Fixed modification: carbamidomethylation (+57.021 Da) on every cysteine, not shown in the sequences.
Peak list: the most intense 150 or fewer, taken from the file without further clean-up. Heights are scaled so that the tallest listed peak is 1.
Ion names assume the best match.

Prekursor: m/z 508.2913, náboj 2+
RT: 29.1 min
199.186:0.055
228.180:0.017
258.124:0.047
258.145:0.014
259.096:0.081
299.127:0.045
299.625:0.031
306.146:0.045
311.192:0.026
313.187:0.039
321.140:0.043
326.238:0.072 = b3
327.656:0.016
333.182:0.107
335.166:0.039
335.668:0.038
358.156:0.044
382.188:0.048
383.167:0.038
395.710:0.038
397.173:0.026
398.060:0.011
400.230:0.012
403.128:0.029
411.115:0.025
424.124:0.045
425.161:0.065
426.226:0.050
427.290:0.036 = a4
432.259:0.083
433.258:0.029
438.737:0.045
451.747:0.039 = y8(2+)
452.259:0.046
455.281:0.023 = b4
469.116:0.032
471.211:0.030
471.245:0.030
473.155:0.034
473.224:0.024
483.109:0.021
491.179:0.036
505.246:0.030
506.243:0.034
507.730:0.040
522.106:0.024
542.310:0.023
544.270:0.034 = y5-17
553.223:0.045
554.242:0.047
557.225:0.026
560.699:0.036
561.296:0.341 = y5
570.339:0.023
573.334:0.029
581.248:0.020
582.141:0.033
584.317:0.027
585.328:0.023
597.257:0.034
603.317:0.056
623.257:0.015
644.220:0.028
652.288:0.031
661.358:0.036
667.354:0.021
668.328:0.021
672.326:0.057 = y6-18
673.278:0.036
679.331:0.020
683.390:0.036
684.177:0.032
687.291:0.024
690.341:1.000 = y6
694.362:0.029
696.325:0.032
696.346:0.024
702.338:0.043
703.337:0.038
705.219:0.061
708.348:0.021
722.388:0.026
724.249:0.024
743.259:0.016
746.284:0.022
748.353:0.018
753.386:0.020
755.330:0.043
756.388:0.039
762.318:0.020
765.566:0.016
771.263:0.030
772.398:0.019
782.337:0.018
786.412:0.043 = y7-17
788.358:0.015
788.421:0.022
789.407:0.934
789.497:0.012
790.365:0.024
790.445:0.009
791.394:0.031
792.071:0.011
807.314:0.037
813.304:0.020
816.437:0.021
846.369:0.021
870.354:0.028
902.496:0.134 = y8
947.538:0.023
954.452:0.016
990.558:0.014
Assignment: LVLEGELSR
Posterior probability: 0.55
Runners-up: LLVEGELSR (0.05); something unlisted (0.40)
The order of two neighbouring residues is in doubt.
Measured neutral mass: 1014.568 Da

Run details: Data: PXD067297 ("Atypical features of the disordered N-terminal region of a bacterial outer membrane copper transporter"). Origin (species): Caulobacter vibrioides NA1000. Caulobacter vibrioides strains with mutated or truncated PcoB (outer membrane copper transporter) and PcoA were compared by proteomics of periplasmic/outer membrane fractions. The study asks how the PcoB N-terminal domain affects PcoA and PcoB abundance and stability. Experimental condition: strain: NA1000; medium: PYE. The sample was digested using trypsin. Acquisition was done on timsTOF Pro.